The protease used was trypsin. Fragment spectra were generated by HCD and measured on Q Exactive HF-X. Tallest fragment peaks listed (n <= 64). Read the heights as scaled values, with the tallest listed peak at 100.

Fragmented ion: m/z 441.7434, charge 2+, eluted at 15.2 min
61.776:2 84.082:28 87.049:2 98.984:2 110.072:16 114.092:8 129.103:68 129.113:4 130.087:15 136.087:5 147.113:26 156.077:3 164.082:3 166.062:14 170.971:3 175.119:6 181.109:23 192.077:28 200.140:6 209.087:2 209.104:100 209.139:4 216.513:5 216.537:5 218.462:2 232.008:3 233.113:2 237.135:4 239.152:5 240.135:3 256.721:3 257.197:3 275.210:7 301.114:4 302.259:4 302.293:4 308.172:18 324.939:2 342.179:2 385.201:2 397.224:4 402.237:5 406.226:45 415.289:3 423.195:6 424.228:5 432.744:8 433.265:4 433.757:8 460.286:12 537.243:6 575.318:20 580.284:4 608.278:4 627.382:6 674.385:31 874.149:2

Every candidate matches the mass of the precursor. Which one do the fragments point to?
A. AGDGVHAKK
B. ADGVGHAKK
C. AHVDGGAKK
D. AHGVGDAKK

Best fit: C
The matched b and y ions number 6 for A, 5 for B, 11 for C and 7 for D.

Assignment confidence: confident
Interpreted peaks: 84.08 [Imm-K-NH3], 110.07 [Imm-H], 129.10 [y1-H2O+], 130.09 [y1-NH3+], 147.11 [y1+], 181.11 [a2+], 200.14 [AK internal], 209.10 [b2+], 209.14 [HV-CO internal], 237.14 [HV internal], 257.20 [y2-H2O+], 275.21 [y2+], 301.11 [DGGA internal], 308.17 [b3+], 397.22 [y8-H2O++], 406.23 [y8++], 423.20 [b4+], 460.29 [y5+], 537.24 [b6+], 575.32 [y6+], 580.28 [a7+], 608.28 [b7+], 674.39 [y7+]